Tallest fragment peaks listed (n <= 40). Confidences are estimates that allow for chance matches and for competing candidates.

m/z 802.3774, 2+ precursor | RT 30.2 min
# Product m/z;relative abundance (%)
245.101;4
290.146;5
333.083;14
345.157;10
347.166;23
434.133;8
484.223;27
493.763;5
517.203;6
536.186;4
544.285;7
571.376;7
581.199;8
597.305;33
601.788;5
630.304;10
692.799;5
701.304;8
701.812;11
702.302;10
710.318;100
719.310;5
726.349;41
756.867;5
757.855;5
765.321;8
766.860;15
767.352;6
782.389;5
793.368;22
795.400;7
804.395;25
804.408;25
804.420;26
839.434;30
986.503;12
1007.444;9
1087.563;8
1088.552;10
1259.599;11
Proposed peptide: AIC[Carbamidomethyl]GDTFLELHGDR, probability 0.99
Calculated mass: 1602.7460 Da
Precursor error: -3.6 ppm
Cleavages seen: 12 of 13
Source protein: Acetyl-coenzyme A carboxylase carboxyl transferase subunit alpha (accA, A0ABY0M121)
Location: 76-89
Residues whose order the peaks leave open: D13-R14
Fragment assignments:
y2 290.146
y3 347.166
y4 484.223
y5 597.305
y6 726.349
y7 839.434
y8 986.503
y8^2 493.763
y9 1087.563
y9^2 544.285
y10^2 601.788
y11 1259.599
y11^2 630.304
y12^2 710.318
y13^2 766.860
b3 345.157
b5 517.203
b7 765.321
b9 1007.444
y12-18^2 701.304
y12-17^2 701.812
y13-18^2 757.855
parent-18^2 793.368
C[Carbamidomethyl]GD internal 333.083
C[Carbamidomethyl]GDT internal 434.133

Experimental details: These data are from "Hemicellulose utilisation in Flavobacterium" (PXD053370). The sample under study is from Flavobacterium sp. F52. Whole-cell proteomics of Flavobacterium strains grown on xyloglucan versus glucose as sole carbon source to identify the machinery for xyloglucan utilisation. Triplicate cultures were compared by label-free quantification, revealing an induced polysaccharide utilisation locus (XyGUL). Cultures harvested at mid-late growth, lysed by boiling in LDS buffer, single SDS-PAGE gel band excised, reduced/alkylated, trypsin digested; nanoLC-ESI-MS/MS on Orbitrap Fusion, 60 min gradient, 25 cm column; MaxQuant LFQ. Proteolysis was carried out with trypsin. Acquisition instrument: Orbitrap Fusion.